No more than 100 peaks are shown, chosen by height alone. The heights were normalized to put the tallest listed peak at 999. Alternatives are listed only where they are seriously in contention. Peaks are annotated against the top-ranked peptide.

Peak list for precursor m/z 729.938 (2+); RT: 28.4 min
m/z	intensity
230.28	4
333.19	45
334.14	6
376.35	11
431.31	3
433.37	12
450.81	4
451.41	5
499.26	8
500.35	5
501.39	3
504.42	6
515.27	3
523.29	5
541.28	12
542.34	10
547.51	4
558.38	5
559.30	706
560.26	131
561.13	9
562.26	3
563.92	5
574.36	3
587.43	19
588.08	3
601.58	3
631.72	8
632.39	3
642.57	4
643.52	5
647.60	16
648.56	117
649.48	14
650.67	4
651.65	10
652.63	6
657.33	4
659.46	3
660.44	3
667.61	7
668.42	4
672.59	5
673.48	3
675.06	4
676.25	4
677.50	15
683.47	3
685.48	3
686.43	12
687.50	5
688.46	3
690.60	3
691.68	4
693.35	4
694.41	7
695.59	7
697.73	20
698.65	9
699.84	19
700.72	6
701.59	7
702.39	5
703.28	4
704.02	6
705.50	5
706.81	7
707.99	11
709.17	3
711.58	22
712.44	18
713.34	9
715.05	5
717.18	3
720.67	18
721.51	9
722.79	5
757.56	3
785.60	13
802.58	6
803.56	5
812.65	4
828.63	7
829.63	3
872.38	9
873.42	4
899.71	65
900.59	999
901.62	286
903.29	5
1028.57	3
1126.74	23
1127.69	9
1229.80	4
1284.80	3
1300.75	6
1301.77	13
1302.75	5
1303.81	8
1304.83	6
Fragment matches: y3 +TGR 333.19, y5 +PE 559.30, b4 900.59, b6 +PE 1126.74, y5 M+1 560.26, b4 M+1 901.62, b6 M+1 1127.69
Candidates:
1) (tmt)-K(tmt)VVDPETGR	0.98
Modifications: a TMT 6/10/11-plex tag on the N-terminus and a TMT 6/10/11-plex tag on K1; Theoretical neutral mass: 1457.8608 Da; Intensity explained: 73%; Cleavages seen: 2 of 8; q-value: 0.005; Organism: Homo sapiens

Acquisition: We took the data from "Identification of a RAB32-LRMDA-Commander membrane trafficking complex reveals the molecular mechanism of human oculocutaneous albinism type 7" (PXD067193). Material from Homo sapiens was analysed. Sample details: material: GFP-trap pulldown from cultured cells; treatment: GFP-trap pull-down; method: TMT 10plex, high-pH fractionated, SPS-MS3, Proteome Discoverer result file. The digest was prepared with trypsin. Fragmented by CID. MS2 resolution: low (0.5 m/z tolerance).